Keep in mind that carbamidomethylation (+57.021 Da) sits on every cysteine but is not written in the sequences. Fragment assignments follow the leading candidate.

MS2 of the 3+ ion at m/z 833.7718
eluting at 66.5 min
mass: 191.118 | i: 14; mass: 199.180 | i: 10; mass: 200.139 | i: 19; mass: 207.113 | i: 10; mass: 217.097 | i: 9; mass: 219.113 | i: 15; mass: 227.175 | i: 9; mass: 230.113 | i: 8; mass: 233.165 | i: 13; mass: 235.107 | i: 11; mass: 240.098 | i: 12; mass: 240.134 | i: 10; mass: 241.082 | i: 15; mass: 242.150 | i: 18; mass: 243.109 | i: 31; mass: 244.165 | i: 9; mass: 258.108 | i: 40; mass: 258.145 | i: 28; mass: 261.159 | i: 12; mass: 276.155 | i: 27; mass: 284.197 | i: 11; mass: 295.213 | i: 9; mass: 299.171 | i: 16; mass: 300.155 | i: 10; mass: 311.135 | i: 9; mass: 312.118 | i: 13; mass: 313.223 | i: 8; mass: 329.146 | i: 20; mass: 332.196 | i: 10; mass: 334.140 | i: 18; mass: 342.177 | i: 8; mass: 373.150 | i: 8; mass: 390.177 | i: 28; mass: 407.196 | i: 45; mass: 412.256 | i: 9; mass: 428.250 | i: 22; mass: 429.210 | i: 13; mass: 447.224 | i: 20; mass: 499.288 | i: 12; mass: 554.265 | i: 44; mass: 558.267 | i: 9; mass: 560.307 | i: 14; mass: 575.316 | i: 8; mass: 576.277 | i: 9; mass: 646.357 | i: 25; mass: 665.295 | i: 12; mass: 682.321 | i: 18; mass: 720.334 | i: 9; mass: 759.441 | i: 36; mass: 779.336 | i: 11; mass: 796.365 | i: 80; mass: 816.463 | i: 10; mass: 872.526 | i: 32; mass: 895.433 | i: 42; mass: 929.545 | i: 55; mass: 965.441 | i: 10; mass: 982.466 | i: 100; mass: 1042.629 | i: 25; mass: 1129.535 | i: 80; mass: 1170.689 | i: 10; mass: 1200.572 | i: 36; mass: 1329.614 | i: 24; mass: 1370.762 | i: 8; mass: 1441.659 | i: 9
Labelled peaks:
- y2 +EK, 276.155
- y3 +M, 407.196
- y4 +F, 554.265
- y5 +Q, 682.321
- y6 +N, 796.365
- y7 +V, 895.433
- y8 +S, 982.466
- y9 +F, 1129.535
- y10 +A, 1200.572
- y11 +E, 1329.614
- b2 +AK, 200.139
- b3 +L, 313.223
- b4 +D, 428.250
- b5 +A, 499.288
- b6 +F, 646.357
- b7 +L, 759.441
- b8 +L, 872.526
- b9 +G, 929.545
- b10 +L, 1042.629
- b11 +Q, 1170.689
- b13 +EA, 1370.762
- y2-H2O, 258.145
- y5-NH3, 665.295
- y6-NH3, 779.336
- y8-NH3, 965.441
- y12-H2O++, 720.334
- b3-H2O, 295.213
- int. AF-CO, 191.118
- int. LL-CO, 199.180
- int. FS-CO, 207.113
- int. FS-H2O, 217.097
- int. AF, 219.113
- int. LL, 227.175
- int. QE-CO, 230.113
- int. FL-CO, 233.165
- int. FS, 235.107
- int. QE-H2O, 240.098
- int. LQ, 242.150
- int. NQ, 243.109
- int. QE, 258.108
- int. FL, 261.159
- int. LLG, 284.197
- int. GLQ, 299.171
- int. LDA, 300.155
- int. QEA-H2O, 311.135
- int. QEA, 329.146
- int. AFL, 332.196
- int. DAF, 334.140
- int. VNQ, 342.177
- int. NQF, 390.177
- int. LGLQ, 412.256
- int. SVNQ, 429.210
- int. LDAF, 447.224
Sequence: AKLDAFLLGLQEAFSVNQFMEK
P(correct): 0.99
Formula: C115H179N27O33S; Calculated monoisotopic mass: 2498.2879 Da; Precursor mass error: +2.3 ppm; Matched intensity: 91%; Cleavages seen: 19 of 21; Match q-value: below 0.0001; Neutral mass: 2498.294 Da

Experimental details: The sample was prepared from Aliivibrio salmonicida LFI1238. The sample: strain: LFI1238; medium: minimal medium with 1% beta-chitin as sole carbon source; time: mid-exponential phase. Enzyme used for proteolysis: trypsin. The peptide ions were fragmented by HCD; the mass spectrometer was Q Exactive.